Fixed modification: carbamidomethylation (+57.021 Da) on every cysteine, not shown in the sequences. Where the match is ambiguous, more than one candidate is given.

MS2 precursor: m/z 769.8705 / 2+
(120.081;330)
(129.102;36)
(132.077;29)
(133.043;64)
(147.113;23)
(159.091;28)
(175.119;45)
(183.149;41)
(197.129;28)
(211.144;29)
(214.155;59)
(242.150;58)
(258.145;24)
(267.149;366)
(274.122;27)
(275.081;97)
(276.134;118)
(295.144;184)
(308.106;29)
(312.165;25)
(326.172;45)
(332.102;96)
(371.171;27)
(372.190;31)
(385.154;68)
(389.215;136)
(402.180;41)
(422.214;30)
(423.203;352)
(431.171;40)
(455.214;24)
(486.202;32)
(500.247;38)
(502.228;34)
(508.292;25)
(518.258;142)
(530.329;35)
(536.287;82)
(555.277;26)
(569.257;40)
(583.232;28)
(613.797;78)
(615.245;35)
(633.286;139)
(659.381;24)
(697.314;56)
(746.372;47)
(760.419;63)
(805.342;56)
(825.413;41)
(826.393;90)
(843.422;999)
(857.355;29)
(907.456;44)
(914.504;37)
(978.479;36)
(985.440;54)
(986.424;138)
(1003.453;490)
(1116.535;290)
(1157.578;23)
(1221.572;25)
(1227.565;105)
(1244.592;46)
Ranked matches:
  FFQLCPLDENQK | 99%
PTMs: only the fixed ones
Formula: C69H103N17O21S
Intensity explained: 84%
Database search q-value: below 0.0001
From protein: Acyltransferase MbtK/IucB-like conserved domain-containing protein (SMACR_07440, A0A8S8ZIL9)
Position in protein: 423-434
Fragment ions:
(120.081;330) "immonium F"
(129.102;36) "y1-H2O"
(132.077;29) "?"
(133.043;64) "immonium C(cam)"
(147.113;23) "y1"
(159.091;28) "?"
(175.119;45) "?"
(183.149;41) "internal-PL-CO"
(197.129;28) "?"
(211.144;29) "internal-PL"
(214.155;59) "internal-QL-CO"
(242.150;58) "internal-QL"
(258.145;24) "y2-NH3"
(267.149;366) "a2"
(274.122;27) "internal-LC"
(275.081;97) "?"
(276.134;118) "internal-FQ"
(295.144;184) "b2"
(308.106;29) "?"
(312.165;25) "?"
(326.172;45) "internal-PLD"
(332.102;96) "?"
(371.171;27) "?"
(372.190;31) "y3-NH3"
(385.154;68) "?"
(389.215;136) "y3"
(402.180;41) "internal-QLC"
(422.214;30) "y7^2"
(423.203;352) "b3"
(431.171;40) "?"
(455.214;24) "internal-PLDE"
(486.202;32) "internal-CPLD"
(500.247;38) "y4-H2O"
(502.228;34) "y8^2"
(508.292;25) "a4"
(518.258;142) "y4"
(530.329;35) "?"
(536.287;82) "b4"
(555.277;26) "?"
(569.257;40) "internal-PLDEN"
(583.232;28) "?"
(613.797;78) "y10-H2O^2"
(615.245;35) "?"
(633.286;139) "y5"
(659.381;24) "?"
(697.314;56) "internal-PLDENQ"
(746.372;47) "y6"
(760.419;63) "?"
(805.342;56) "?"
(825.413;41) "y7-H2O"
(826.393;90) "y7-NH3"
(843.422;999) "y7"
(857.355;29) "?"
(907.456;44) "?"
(914.504;37) "?"
(978.479;36) "?"
(985.440;54) "y8-H2O"
(986.424;138) "y8-NH3"
(1003.453;490) "y8"
(1116.535;290) "y9"
(1157.578;23) "?"
(1221.572;25) "?"
(1227.565;105) "y10-NH3"
(1244.592;46) "y10"

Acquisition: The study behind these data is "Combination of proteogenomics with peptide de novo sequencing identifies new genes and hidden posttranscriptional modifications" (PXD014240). Biological source: Sordaria macrospora. The sample: strain: R19027 (wild type); genotype: wild type; genome: PRJNA391581; material: mycelium; time: 7 days; medium: BMM liquid medium; method: trypsin digestion, pH 8. Enzyme: trypsin.